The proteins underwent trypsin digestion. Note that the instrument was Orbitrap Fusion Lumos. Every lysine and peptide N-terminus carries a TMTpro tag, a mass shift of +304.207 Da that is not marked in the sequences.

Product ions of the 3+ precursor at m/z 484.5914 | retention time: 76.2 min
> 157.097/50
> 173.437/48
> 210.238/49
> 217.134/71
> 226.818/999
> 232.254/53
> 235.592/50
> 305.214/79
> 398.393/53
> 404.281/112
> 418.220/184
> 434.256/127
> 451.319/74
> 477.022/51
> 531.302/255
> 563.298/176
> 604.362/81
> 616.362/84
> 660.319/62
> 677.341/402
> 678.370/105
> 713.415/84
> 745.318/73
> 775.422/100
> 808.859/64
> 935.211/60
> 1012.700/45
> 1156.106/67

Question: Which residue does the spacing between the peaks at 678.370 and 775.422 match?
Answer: A difference of 97.052 is observed; it matches proline (P), residue mass 97.053.

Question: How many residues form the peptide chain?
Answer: Its length is 9 residues.

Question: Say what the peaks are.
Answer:
intact tag	305.214
y3	418.220
b1	434.256
y4	531.302
b2	563.298
b3-NH3	660.319
b3	677.341
y5	678.370
y6	775.422

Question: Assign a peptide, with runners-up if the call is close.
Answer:
1. EENPFLGWR (prob. 99%)